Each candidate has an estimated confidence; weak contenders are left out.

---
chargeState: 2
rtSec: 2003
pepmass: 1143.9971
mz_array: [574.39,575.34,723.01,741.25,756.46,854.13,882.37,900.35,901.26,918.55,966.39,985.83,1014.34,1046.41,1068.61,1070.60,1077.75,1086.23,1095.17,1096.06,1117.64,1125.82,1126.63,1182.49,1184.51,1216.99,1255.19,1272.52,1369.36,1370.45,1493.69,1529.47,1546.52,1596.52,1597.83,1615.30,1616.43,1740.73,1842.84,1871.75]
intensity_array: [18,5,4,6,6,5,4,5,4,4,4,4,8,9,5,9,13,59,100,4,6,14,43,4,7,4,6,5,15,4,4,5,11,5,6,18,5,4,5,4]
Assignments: 1095.17 -> precursor-H3PO4 2+, 1086.23 -> y11-H3PO4, 574.39 -> y6, 1369.36 -> y13, 1546.52 -> b16, 1070.60 -> y10, 1014.34 -> b11-H2O, 1184.51 -> y11, 741.25 -> y7, 756.46 -> y8-H3PO4, 575.34 -> y6 13C, 900.35 -> b10-H2O, 1596.52 -> y15, 1529.47 -> b16-NH3, 854.13 -> y8, 966.39 -> y9-NH3, 1370.45 -> y13 13C, 985.83 -> y19 2+, 1740.73 -> y17, 918.55 -> b10
Shortlist:
* SAGTETGSNINANSELS[Phospho]PSAGSR [medium]
* SAGTETGSNINANSELSPSAGS[Phospho]R [very low]

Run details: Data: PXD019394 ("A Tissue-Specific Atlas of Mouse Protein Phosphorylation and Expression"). The sample is from Mus musculus. Sample conditions: run type: fraction series; material: testis; extract: phosphopeptides, SCX-IMAC enrichment; fraction: 4. Digestion was done with trypsin. Instrument: LTQ Orbitrap; fragmentation: CID. Fragment m/z values are accurate only to about 0.5.